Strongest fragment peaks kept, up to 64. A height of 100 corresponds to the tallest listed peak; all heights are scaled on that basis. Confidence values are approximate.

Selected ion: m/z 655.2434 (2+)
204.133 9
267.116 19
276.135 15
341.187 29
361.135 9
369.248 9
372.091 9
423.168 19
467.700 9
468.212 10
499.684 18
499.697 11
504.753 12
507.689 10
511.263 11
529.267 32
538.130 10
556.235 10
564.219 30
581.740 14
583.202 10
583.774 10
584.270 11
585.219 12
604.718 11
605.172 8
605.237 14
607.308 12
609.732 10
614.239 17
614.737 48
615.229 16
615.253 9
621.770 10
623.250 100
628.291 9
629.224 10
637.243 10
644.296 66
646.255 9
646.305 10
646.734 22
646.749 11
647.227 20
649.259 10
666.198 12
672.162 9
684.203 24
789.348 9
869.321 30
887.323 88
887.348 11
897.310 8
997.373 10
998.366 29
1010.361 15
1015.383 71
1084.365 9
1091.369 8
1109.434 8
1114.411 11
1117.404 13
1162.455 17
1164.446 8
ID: M[Oxidation]FQY[Phospho]DSTHGK, 0.99
Molecular formula: C53H77N14O21PS; Calculated monoisotopic mass: 1308.4846 Da; Mass error: -9.4 ppm; Backbone bonds with an ion: 7 of 9; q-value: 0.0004; Residues whose order the peaks leave open: S6-T7, G9-K10
Fragment ions: y2 at 204.133, a2 at 267.116, FQ internal at 276.135, y3 at 341.187, QY[Phospho] internal at 372.091, b3 at 423.168, y8-NH3^2+ at 499.684, y5-H2O at 511.263, y5 at 529.267, prec-CH4SO^2+ at 623.250, y6 at 644.296, prec-NH3^2+ at 646.734, b4 at 666.198, y7-H2O at 869.321, y7 at 887.323, y8-H2O at 997.373, y8-NH3 at 998.366, y8 at 1015.383, y9 at 1162.455

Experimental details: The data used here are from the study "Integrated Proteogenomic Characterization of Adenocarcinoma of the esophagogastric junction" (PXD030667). Species: Homo sapiens. The digestion used trypsin. Data were collected on autoflex.